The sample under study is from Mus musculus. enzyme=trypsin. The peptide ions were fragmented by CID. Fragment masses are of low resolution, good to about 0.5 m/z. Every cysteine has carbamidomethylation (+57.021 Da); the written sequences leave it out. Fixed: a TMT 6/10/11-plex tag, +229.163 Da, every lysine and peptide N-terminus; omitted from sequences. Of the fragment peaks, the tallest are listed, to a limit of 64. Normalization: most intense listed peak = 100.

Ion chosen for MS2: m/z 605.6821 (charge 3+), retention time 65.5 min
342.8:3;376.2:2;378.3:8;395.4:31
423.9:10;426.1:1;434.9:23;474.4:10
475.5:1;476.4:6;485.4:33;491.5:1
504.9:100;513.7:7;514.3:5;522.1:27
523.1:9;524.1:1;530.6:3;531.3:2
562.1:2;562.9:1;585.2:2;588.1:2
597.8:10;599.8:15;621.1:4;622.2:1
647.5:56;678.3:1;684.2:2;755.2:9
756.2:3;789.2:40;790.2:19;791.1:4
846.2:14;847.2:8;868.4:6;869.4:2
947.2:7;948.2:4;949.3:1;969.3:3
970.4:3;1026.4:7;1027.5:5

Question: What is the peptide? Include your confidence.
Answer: LQNVAITGPAVPYSR
Estimated probability: 0.99

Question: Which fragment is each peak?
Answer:
522.1 → y4
621.1 → y5
789.2 → y7
395.4 → y7++
846.2 → y8
423.9 → y8++
947.2 → y9
474.4 → y9++
530.6 → y10++
585.2 → b3
684.2 → b4
755.2 → b5
378.3 → b5++
868.4 → b6
969.3 → b7
485.4 → b7++
1026.4 → b8
513.7 → b8++
597.8 → b10++
647.5 → b11++
504.9 → b8-H2O++
599.8 → parent-H2O+++
523.1 → y4 isotope
622.2 → y5 isotope
756.2 → b5 isotope
790.2 → y7 isotope
847.2 → y8 isotope
869.4 → b6 isotope
948.2 → y9 isotope
1027.5 → b8 isotope

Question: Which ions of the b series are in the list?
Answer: b3, b4, b5, b6, b7, b8, b10 and b11.

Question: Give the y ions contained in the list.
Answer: y4, y5, y7, y8, y9 and y10.

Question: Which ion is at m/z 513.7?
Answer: For m/z 513.7, the assignment is b8++: the first 8 residues (LQNVAITG), charge 2+.